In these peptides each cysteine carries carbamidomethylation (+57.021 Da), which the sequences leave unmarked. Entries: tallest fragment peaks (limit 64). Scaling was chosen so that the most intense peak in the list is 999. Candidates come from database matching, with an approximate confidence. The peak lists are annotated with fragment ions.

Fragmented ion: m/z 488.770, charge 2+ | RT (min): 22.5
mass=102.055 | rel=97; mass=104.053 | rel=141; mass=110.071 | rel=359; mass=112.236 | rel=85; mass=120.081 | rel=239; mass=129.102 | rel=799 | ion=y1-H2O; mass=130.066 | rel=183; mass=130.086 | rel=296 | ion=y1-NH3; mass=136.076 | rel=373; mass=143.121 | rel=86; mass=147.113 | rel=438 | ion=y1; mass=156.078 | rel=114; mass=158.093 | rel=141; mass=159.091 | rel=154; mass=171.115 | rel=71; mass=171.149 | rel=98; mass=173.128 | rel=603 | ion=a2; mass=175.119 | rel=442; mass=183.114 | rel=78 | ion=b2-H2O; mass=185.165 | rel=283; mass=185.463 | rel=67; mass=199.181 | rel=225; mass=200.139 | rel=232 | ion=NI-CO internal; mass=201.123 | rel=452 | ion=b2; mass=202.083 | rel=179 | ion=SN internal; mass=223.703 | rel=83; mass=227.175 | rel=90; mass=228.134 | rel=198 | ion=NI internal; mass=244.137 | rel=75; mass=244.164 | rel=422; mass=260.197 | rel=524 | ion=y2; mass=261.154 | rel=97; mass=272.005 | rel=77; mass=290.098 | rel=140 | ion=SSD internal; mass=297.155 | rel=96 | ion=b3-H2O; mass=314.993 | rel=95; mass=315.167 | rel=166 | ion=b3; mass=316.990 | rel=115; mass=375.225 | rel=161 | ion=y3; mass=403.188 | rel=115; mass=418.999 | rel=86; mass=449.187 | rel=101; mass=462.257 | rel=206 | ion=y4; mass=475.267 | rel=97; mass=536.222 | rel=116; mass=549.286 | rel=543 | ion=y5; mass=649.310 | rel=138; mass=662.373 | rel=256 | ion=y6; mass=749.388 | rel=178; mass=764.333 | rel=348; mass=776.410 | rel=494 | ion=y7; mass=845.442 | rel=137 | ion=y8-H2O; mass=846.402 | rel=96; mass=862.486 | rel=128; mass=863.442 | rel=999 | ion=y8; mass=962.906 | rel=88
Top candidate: ISNISSDLK (confidence 99%)
Modified residues: none | Formula: C41H73N11O16 | Calculated monoisotopic mass: 975.5237 Da | Explained intensity: 55% | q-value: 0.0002 | Stretches of unproven order: none

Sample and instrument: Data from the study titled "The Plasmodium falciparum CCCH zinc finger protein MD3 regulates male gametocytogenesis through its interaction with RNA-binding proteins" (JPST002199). Sample details: organism: Plasmodium falciparum. Digestion was done with trypsin. The method of fragmentation was HCD.